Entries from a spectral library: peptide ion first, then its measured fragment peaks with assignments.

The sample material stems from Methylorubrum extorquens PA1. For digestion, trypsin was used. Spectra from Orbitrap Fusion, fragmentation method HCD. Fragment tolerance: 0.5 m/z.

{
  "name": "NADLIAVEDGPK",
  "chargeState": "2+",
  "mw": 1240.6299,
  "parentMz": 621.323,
  "peak_list": [[129.07,21,"y1-18"],[136.05,15],[147.11,11,"y1"],[157.04,9],[158.05,49,"a2"],[169.14,14,"b2-17"],[175.08,13],[185.17,16],[186.04,58,"b2"],[218.21,12],[228.15,10],[228.96,12],[268.14,11],[284.07,11,"b3-17"],[301.00,100,"b3 or y3"],[343.18,10],[369.06,12],[414.27,28,"b4"],[416.19,10,"y4"],[437.13,9],[455.97,9],[527.28,12,"b5"],[543.37,9],[545.27,19,"y5"],[554.17,9],[604.09,12],[644.32,25,"y6"],[672.51,15],[715.40,92,"y7"],[716.42,21,"y7 13C"],[751.25,17],[752.39,9],[775.14,12],[828.54,50,"y8"],[829.51,21,"y8 13C"],[855.51,11],[856.58,10],[857.44,10],[941.64,17,"y9"],[1056.60,25,"y10"]]
}
Match confidence: confident, 99%